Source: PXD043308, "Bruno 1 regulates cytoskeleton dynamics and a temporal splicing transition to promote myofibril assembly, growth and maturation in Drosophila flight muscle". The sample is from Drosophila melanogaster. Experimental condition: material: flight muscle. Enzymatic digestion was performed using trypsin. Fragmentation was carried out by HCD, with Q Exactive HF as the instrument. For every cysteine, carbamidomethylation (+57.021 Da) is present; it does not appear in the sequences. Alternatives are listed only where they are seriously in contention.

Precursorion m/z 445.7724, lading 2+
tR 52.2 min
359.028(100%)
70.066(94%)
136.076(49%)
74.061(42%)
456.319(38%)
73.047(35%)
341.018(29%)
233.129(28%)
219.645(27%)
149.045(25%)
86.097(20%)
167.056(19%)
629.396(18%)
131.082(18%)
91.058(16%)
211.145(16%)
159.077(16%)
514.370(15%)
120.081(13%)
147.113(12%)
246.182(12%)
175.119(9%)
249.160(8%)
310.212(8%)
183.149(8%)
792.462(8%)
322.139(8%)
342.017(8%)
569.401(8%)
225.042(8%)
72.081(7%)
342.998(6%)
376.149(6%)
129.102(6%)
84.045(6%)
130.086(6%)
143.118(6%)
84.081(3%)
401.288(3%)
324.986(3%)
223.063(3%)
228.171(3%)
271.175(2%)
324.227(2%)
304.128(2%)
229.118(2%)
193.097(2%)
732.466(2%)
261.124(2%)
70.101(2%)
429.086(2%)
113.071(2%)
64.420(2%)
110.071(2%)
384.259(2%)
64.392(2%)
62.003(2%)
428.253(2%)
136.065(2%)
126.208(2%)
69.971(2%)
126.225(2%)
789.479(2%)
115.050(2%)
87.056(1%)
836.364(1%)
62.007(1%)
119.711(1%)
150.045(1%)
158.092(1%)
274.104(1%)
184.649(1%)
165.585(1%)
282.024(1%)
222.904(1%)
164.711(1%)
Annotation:
- immonium P, 70.066
- immonium V, 72.081
- a1, 74.061
- immonium K-NH3, 84.081
- immonium L/I, 86.097
- y1-H2O, 129.102
- y1-NH3, 130.086
- a2, 131.082
- immonium Y, 136.076
- y1, 147.113
- b2, 159.077
- int LP-CO, 183.149
- int LP, 211.145
- y2-H2O, 228.171
- y2, 246.182
- b3-H2O, 304.128
- int PLV, 310.212
- b3, 322.139
- int LPL, 324.227
- y4, 456.319
- y5, 569.401
- y6, 732.466
Rank 1: TGYLPLVK 0.99
Modifications: none | Precursor mass error: +3.3 ppm | Explained intensity: 46% | Cleavages seen: 5 of 7 | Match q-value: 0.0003 | From protein: Clathrin heavy chain (Chc, P29742) | Order not fixed by the main ion series: T1-G2, P5-L6